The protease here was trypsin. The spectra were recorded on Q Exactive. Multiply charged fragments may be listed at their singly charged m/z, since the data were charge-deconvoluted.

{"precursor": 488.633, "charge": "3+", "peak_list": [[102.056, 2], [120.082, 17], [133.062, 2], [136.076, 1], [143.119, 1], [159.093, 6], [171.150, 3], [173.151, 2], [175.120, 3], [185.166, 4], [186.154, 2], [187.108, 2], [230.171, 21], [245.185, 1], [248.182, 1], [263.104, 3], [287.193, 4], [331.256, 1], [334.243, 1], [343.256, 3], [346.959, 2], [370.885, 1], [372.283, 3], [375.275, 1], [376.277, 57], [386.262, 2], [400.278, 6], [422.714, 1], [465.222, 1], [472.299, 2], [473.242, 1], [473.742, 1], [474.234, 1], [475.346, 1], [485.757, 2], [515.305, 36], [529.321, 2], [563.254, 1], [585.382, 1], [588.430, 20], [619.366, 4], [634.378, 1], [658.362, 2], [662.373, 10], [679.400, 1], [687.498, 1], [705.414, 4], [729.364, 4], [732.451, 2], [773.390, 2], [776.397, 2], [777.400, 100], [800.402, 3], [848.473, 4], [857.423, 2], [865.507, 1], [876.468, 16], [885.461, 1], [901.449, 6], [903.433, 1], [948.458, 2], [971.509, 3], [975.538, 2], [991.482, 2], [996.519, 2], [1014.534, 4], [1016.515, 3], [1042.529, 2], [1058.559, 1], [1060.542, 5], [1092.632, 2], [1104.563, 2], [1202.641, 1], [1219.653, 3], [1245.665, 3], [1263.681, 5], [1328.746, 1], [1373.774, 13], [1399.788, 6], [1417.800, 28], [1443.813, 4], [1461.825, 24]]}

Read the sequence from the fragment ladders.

The precursor sits at m/z 488.633 with charge 3+, so the neutral mass is 1462.877 Da.

y series from the C-terminal end, starting value H2O + H+ (19.018):
y1 376.277: +357.259 = K(+229.16)
y3 588.430: +212.153 = perhaps L/I + V (order unknown)
y4 687.498: +99.068 = V
Delta mass, final y ion to intact peptide (MH+): 776.39 = an unresolved gap

For the b series, read from the N-terminus and start from a proton (1.007):
b1 287.193: +286.186 = G with the terminal +229.16
b2 400.278: +113.085 = L/I
b3 515.305: +115.027 = D
b4 662.373: +147.068 = F
b5 777.400: +115.027 = D
b6 876.468: +99.068 = V
b7 975.538: +99.070 = V
From: last b ion; to: whole peptide (MH+ - H2O); difference: 470.34 = perhaps K(+229.16) + L/I (order unknown)

Given the precursor mass, the b ion at 975.538 and the y ion at 376.277 break bonds that are 113.08 apart: L/I

The spectrum is assigned to [+229.1629]-GLDFDVVLK[+229.1629], calculated mass 1462.880 Da. Telling L from I takes more than these masses.

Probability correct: 0.99
Explained peaks: y1 = 376.277, y2^2 = 245.185, y3 = 588.430, y4 = 687.498, b1 = 287.193, b2 = 400.278, b3 = 515.305, b4 = 662.373, b5 = 777.400, b6 = 876.468, b7 = 975.538, a2 = 372.283, a4 = 634.378, a6 = 848.473, prec^2 = 732.451, int. DF = 263.104, imm F = 120.082, tag ion = 230.171